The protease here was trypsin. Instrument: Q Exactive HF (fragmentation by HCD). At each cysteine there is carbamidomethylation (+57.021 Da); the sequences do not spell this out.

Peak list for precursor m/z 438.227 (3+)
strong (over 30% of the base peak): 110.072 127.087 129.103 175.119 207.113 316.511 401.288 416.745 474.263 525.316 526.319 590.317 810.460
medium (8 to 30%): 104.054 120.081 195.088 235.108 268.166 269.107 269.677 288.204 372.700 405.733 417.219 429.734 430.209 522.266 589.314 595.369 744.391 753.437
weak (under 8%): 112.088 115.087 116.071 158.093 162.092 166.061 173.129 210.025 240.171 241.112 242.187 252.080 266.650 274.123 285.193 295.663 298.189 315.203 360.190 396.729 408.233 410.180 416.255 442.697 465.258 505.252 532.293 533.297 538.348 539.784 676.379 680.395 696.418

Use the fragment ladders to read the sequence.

The precursor ion (m/z 438.227, charge 3+) has a neutral mass of 1311.659 Da.

y series, read from the C-terminus, beginning at water plus a proton (19.018):
y1 175.119: +156.101 = R
y2 288.204: +113.085 = L/I
y3 401.288: +113.084 = L/I
y4 538.348: +137.060 = H
y5 595.369: +57.021 = G
y6 696.418: +101.049 = T
y7 753.437: +57.019 = G
y8 810.460: +57.023 = G
Remaining mass between the last y ion and MH+: 502.21 = unidentified residues

These steps get as far as <502.21>GGTGHLLR, leaving the gaps open. Read L as L or I.

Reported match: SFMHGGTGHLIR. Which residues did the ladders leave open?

502.21 Da is SFMH, whose residues add up to 502.200.
Peptide mass: 1311.651 Da (calculated).

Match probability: 99%
Peaks accounted for: immonium H = 110.072, a2 = 207.113, y1 = 175.119, y9^2+ = 474.263, y8 = 810.460, y3 = 401.288, y9^3+ = 316.511, immonium F = 120.081, internal-MH = 269.107, b2 = 235.108, y8^2+ = 405.733, immonium M = 104.054, y4^2+ = 269.677, y2 = 288.204, internal-HG = 195.088, y7 = 753.437, y5 = 595.369, y9-18^2+ = 465.258, y10^3+ = 360.190, y4 = 538.348, internal-MH-28 = 241.112, y8-18^2+ = 396.729, y1-17 = 158.093, y5^2+ = 298.189, immonium R-17 = 112.088, y10^2+ = 539.784, y6 = 696.418